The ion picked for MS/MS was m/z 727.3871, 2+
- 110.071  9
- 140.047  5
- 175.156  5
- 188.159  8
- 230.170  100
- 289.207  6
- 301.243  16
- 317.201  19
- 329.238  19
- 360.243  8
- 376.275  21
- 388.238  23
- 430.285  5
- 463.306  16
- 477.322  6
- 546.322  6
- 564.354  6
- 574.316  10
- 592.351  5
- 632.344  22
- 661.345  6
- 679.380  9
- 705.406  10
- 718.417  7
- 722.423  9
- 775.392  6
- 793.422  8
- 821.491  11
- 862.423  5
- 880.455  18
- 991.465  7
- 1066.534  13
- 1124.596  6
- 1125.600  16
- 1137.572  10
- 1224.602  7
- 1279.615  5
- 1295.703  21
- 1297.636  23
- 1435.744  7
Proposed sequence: [+229.1629]-SAWSNSESK[+229.1629]
Estimated probability: 99%
Not ruled out: none found
Modifications: a TMT 6/10/11-plex tag on the N-terminus and a TMT 6/10/11-plex tag on K9; Backbone bonds with an ion: 8 of 8; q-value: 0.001; Residues whose order the peaks leave open: none
Peak identities:
| m/z | ion |
|---|---|
| 376.28 | y1 |
| 463.31 | y2 |
| 592.35 | y3 |
| 679.38 | y4 |
| 793.42 | y5 |
| 880.46 | y6 |
| 1066.53 | y7 |
| 1137.57 | y8 |
| 317.20 | b1 |
| 388.24 | b2 |
| 574.32 | b3 |
| 661.35 | b4 |
| 775.39 | b5 |
| 862.42 | b6 |
| 991.47 | b7 |
| 289.21 | a1 |
| 360.24 | a2 |
| 546.32 | a3 |
| 230.17 | intact tag |

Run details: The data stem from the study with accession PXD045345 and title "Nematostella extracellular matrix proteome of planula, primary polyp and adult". Sample species: Nematostella vectensis. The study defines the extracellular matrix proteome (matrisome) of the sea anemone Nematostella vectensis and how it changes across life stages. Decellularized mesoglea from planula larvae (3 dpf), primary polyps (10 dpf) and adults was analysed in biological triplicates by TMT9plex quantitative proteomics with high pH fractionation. Sample details: material: decellularized mesoglea (extracellular matrix). The digesting enzyme was trypsin. The mass spectrometer was Q Exactive.